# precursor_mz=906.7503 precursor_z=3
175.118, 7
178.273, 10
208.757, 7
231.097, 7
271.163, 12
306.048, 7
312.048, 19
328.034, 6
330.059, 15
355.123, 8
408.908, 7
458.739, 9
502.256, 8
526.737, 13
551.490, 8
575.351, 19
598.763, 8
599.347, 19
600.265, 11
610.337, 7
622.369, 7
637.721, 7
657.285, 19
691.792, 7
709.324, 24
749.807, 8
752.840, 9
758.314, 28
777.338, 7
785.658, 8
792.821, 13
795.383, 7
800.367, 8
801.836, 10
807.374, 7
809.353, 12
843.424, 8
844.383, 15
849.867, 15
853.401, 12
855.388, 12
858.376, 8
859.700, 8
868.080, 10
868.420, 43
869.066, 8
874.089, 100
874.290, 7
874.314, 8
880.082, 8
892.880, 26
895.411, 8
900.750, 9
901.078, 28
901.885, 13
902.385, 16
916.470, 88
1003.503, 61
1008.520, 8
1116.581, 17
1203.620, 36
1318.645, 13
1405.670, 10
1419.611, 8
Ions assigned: 175.118 -> y1 +R, 575.351 -> y5, 916.470 -> y8 +PED, 458.739 -> y8^2, 1003.503 -> y9 +S, 502.256 -> y9^2, 1116.581 -> y10 +L, 1203.620 -> y11 +S, 1318.645 -> y12 +D, 1405.670 -> y13 +S, 869.066 -> y22^3, 271.163 -> b4^2, 855.388 -> b6 +S[+79.9663]F, 600.265 -> b9^2 +SQE, 657.285 -> b10^2 +N, 758.314 -> b12^2 +SD, 801.836 -> b13^2 +S, 858.376 -> b14^2 +L, 901.885 -> b15^2 +S, 610.337 -> b5-98, 526.737 -> b8-18^2, 691.792 -> b11-18^2, 709.324 -> b12-98^2, 749.807 -> b12-17^2, 752.840 -> b13-98^2, 792.821 -> b13-18^2, 892.880 -> b15-18^2, 874.089 -> prec-98^3, 900.750 -> prec-18^3, 901.078 -> prec-17^3, 902.385 -> b15^2+i
Potential peptides:
#1 LRRDS[+79.9663]FSQENSDSLSPEDSILSR | fair, 70%
#2 LRRDSFS[+79.9663]QENSDSLSPEDSILSR | speculative, 30%
Observed mass: 2717.229 Da

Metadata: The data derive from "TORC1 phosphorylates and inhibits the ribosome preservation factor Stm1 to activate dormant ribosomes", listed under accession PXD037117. Species listed for the study: Saccharomyces cerevisiae and Homo sapiens. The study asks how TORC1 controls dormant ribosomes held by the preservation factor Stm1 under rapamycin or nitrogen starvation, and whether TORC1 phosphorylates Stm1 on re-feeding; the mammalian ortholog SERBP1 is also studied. Sample conditions: extract: phosphopeptides (Fe(III)-IMAC enrichment). The instrument used was Orbitrap Fusion Lumos.